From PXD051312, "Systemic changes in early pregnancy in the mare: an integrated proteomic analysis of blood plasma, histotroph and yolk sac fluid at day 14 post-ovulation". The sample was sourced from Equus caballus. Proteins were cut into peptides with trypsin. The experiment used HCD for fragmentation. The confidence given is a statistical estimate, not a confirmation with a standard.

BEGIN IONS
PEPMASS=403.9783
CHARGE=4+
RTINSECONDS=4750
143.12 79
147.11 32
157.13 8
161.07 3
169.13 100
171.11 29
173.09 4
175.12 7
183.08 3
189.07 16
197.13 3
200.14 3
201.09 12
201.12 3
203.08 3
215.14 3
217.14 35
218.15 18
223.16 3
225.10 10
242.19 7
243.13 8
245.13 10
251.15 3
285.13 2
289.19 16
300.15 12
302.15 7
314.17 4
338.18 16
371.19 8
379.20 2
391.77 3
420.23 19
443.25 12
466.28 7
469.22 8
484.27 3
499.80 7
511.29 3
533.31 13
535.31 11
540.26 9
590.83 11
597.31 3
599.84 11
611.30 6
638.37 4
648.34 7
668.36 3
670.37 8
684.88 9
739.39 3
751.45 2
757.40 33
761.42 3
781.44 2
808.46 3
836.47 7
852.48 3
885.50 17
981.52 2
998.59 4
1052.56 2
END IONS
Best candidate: LMGLEALKSHIMAAK
Posterior probability: 99%
Elemental formula: C71H125N19O19S2
Precursor mass error: +0.0 ppm
Backbone bonds with an ion: 13 of 14
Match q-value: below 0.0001
Residues whose order the peaks leave open: L1-M2
Interpreted peaks: 147.11 -> y1+ | 218.15 -> y2+ | 289.19 -> y3+ | 420.23 -> y4+ | 533.31 -> y5+ | 670.37 -> y6+ | 757.40 -> y7+ | 379.20 -> y7++ | 885.50 -> y8+ | 443.25 -> y8++ | 998.59 -> y9+ | 499.80 -> y9++ | 535.31 -> y10++ | 599.84 -> y11++ | 684.88 -> y13++ | 245.13 -> b2+ | 302.15 -> b3+ | 200.14 -> y2-H2O+ | 201.12 -> y2-NH3+ | 739.39 -> y7-H2O+ | 590.83 -> y11-H2O++ | 597.31 -> b6-H2O+ | 217.14 -> a2+ | 143.12 -> internal GL-CO | 161.07 -> internal MG-CO | 171.11 -> internal GL | 173.09 -> internal EA-CO | 183.08 -> internal EA-H2O | 189.07 -> internal MG | 201.09 -> internal EA | 203.08 -> internal MA | 215.14 -> internal LE-CO | 223.16 -> internal HI-CO | 225.10 -> internal SH | 242.19 -> internal LK | 243.13 -> internal LE | 251.15 -> internal HI | 300.15 -> internal GLE | 314.17 -> internal LEA | 338.18 -> internal SHI | 371.19 -> internal GLEA | 466.28 -> internal LKSH | 469.22 -> internal SHIM